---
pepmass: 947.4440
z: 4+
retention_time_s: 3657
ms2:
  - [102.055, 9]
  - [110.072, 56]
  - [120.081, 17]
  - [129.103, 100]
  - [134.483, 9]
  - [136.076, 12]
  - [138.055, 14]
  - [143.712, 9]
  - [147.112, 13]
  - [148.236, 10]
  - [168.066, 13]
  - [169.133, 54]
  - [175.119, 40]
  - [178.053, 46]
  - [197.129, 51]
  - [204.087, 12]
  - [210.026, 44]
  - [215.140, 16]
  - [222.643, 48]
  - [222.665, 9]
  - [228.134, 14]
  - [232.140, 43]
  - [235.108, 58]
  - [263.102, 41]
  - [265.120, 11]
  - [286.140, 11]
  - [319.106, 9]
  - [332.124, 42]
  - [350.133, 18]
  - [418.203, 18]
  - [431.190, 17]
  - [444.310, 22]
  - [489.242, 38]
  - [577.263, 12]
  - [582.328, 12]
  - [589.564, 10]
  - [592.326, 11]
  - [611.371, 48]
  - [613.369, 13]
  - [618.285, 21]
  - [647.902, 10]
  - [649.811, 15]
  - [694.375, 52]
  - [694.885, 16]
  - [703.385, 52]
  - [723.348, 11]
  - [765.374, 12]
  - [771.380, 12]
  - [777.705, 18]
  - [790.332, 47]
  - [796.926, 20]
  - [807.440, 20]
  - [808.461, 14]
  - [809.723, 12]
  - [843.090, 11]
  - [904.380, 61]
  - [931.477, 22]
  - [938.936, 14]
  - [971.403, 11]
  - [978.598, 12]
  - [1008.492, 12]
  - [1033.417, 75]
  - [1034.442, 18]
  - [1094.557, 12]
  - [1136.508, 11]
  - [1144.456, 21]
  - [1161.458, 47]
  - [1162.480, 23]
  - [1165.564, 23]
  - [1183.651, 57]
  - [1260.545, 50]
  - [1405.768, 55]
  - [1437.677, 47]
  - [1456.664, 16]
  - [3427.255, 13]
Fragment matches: {"y1 +R": 175.119, "y2 +G": 232.140, "y4 +GE": 418.203, "y5 +A": 489.242, "y6 +E": 618.285, "y8 +GD": 790.332, "y9 +N": 904.380, "y10 +E": 1033.417, "y12 +VQ": 1260.545, "y14 +PV": 1456.664, "b2 +DF": 263.102, "b3 +S": 350.133, "b5 +VQ": 577.263, "b20²⁺": 1165.564, "b21³⁺ +P": 809.723, "y11-NH3": 1144.456, "b3-H2O": 332.124, "b4-H2O": 431.190, "a2": 235.108, "immonium E": 102.055, "immonium H": 110.072, "immonium F": 120.081}
Top candidate: DFSVQIKFPDREENAVHSTEPVVQENGDEAGEGR isolated at M+1
Confidence: 0.55
Next best: DFSVQIKFPDREEN[Deamidated]AVHSTEPVVQENGDEAGEGR, 0.35
A deamidated peptide is hard to tell from a heavier isotope of the unmodified one.
Protein match: Vigilin (HDLBP, Q00341); Location: 902-935; Observed mass: 3785.747 Da (M+1 peak)

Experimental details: Species sampled: Homo sapiens. Digestion enzyme: trypsin. Dissociation method: HCD.